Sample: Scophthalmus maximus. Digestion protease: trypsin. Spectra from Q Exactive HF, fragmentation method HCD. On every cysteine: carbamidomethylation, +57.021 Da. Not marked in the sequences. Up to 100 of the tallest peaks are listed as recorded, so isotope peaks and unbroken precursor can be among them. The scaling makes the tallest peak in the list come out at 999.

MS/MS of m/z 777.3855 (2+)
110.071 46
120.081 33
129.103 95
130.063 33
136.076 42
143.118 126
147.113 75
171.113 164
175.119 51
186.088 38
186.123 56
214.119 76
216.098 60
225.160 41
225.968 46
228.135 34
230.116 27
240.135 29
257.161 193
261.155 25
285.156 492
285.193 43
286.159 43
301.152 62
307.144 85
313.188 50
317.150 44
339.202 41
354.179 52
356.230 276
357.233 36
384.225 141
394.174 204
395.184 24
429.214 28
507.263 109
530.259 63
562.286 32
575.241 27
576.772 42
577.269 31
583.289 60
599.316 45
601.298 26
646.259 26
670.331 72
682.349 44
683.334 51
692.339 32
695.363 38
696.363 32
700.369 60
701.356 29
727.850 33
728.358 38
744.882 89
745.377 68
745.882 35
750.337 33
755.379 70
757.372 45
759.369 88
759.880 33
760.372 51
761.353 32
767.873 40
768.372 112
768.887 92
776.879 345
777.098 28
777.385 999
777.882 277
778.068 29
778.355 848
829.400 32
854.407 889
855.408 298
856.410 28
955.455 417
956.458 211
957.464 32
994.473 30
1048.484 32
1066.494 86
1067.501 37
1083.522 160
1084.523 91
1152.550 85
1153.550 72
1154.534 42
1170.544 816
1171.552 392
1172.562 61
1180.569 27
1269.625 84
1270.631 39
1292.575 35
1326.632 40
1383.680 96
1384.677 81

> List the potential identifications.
{"VAGGVSQTPSYLSCK": "confident"}

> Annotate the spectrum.
777.385 -> precursor²⁺ | 854.407 -> y7 | 1170.544 -> y10 | 285.156 -> b4 | 955.455 -> y8 | 1171.552 -> y10 iso1 | 855.408 -> y7 iso1 | 777.882 -> precursor²⁺ iso1 | 356.230 -> a5 | 956.458 -> y8 iso1 | 394.174 -> y3 | 257.161 -> a4 | 171.113 -> b2 | 1083.522 -> y9 | 384.225 -> b5 | 143.118 -> a2 | 768.372 -> precursor-H2O²⁺ | 507.263 -> y4 | 1383.680 -> y13 | 129.103 -> y1-H2O | 768.887 -> precursor-NH3²⁺ | 1084.523 -> y9 iso1 | 1066.494 -> y9-NH3 | 307.144 -> y2 | 1152.550 -> y10-H2O | 1269.625 -> y11 | 1384.677 -> y13 iso1 | 214.119 -> internal-GGV | 147.113 -> y1 | 670.331 -> y5 | 1153.550 -> y10-H2O iso1 | 301.152 -> internal-GGVS | 1172.562 -> y10 iso2 | 700.369 -> b8 | 216.098 -> internal-SQ | 683.334 -> b8-NH3 | 599.316 -> b7 | 757.372 -> y6 | 682.349 -> b8-H2O | 286.159 -> b4 iso1 | 136.076 -> imm(Y) | 576.772 -> y10-H2O²⁺ | 1326.632 -> y12 | 1270.631 -> y11 iso1 | 728.358 -> y14²⁺ iso1 | 186.088 -> internal-AGG | 1067.501 -> y9-NH3 iso1 | 357.233 -> a5 iso1 | 228.135 -> b3 | 727.850 -> y14²⁺ | 692.339 -> y13²⁺ | 957.464 -> y8 iso2 | 577.269 -> y10-H2O²⁺ iso1 | 856.410 -> y7 iso2 | 230.116 -> internal-QT

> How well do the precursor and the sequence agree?
m/z (calc) = 777.3850; error = +0.6 ppm.

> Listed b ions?
b2, b3, b4, b5, b7 and b8.

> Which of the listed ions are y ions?
y1, y2, y3, y4, y5, y6, y7, y8, y9, y10, y11, y12, y13 and y14.